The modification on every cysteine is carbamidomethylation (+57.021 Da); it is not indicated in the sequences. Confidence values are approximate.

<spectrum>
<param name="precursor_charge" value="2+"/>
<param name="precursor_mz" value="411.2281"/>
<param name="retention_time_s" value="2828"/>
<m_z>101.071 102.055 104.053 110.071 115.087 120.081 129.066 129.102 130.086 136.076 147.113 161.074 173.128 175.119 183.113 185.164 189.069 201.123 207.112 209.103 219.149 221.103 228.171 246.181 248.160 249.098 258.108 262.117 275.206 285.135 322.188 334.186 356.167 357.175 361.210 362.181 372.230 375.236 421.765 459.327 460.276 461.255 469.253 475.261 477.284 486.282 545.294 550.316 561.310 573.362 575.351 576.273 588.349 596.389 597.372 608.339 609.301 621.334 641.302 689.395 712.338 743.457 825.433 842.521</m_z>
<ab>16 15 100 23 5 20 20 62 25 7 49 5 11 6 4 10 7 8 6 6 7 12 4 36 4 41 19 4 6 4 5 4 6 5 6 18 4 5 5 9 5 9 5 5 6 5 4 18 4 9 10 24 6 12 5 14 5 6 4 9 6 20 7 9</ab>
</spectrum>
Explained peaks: {"y1+": 147.11, "y2+": 246.18, "y3+": 361.21, "y4+": 460.28, "y5+": 573.36, "b2+": 249.10, "b3+": 362.18, "b4+": 461.26, "b5+": 576.27, "y1-H2O+": 129.10, "y1-NH3+": 130.09, "y2-H2O+": 228.17, "a2+": 221.10, "a3+": 334.19, "immonium Q": 101.07, "immonium H": 110.07}
Peptide call: [Gln->pyro-Glu]-QHLVDVK
Reliability: 0.99
PTMs: cyclisation to pyroglutamate on the N-terminus; Calculated mass: 820.4443 Da; Share of listed intensity explained: 42%; Precursor neutral mass: 820.442 Da
Another precursor seems to contribute: MGAEVFHALKK (3+), giving b2+ 189.07, y2+ 275.21, y4+ 459.33, y5+ 596.39, y6+ 743.46, y7+ 842.52

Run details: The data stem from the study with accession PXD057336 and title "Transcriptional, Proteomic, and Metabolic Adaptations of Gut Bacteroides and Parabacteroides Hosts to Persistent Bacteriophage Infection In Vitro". Protein cleavage by trypsin. MS2 spectra: HCD, acquired on Orbitrap Exploris 480.